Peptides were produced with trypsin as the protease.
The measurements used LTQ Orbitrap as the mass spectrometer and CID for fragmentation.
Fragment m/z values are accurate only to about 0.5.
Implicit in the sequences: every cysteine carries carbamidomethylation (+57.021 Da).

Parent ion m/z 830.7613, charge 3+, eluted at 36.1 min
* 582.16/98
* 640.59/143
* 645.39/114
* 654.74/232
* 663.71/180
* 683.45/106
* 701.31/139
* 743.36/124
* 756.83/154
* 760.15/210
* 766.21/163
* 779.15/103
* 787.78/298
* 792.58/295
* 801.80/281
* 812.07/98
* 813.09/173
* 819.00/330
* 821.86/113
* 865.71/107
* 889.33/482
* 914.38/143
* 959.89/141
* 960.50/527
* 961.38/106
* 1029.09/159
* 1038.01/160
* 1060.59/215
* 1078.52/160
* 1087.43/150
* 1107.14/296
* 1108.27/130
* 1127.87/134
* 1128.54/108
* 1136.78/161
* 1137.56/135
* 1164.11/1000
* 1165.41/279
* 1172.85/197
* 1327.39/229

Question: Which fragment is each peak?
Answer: y6 at 645.39 | y7 at 760.15 | y8 at 889.33 | y9 at 960.50 | y10 at 1107.14 | y12 at 1327.39 | y19²⁺ at 1060.59 | b10²⁺ at 582.16 | b11²⁺ at 663.71 | b13²⁺ at 766.21 | b15²⁺ at 865.71 | b18²⁺ at 1038.01 | b19²⁺ at 1087.43 | b20²⁺ at 1136.78 | b13-H2O²⁺ at 756.83 | b16-H2O²⁺ at 914.38 | b19-H2O²⁺ at 1078.52 | b20-H2O²⁺ at 1127.87 | y9 13C at 961.38 | y10 13C at 1108.27

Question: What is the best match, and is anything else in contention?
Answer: ELKGKYPVTFYGFAEDNDVVAK
Probability: 0.99

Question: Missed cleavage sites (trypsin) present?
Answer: 2: after K3 and K5.

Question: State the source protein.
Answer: UDP-N-acetylmuramate--L-alanine ligase (murC, A0A2T5IQU9), residues 214 to 235.